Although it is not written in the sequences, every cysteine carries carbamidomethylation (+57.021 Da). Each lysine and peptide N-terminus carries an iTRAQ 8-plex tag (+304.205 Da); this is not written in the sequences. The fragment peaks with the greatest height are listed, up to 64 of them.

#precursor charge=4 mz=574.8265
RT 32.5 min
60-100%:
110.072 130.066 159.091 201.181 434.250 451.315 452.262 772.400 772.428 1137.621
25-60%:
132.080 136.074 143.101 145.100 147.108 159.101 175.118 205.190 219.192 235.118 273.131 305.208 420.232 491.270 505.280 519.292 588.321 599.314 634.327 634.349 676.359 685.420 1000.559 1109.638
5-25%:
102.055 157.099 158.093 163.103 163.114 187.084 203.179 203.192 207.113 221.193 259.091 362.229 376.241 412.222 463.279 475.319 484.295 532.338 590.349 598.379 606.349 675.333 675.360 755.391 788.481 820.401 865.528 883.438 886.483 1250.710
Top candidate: DVIRDPHLFTLSFK
Chance of being right: 99%
Other contenders: none
Calculated mass: 2295.3201 Da
Precursor mass error: -18.8 ppm
Share of listed intensity explained: 26%
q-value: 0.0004
Peak annotations: y1 = 451.315; immonium H = 110.072; b7 = 1137.621; b5++ = 452.262; b1 = 420.232; cleaved tag = 305.208; a7 = 1109.638; b6 = 1000.559; y3 = 685.420; b2 = 519.292; y2 = 598.379; b4 = 788.481; b5-NH3 = 886.483; b8 = 1250.710

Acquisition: The sample analysed here came from Arachis hypogaea. Recorded for this sample: run type: fraction series; material: shell; extract: high-pH reversed-phase peptide fraction; itraq channels: mixed treatment conditions. The sample was digested using trypsin. What were the spectra measured on? TripleTOF 5600.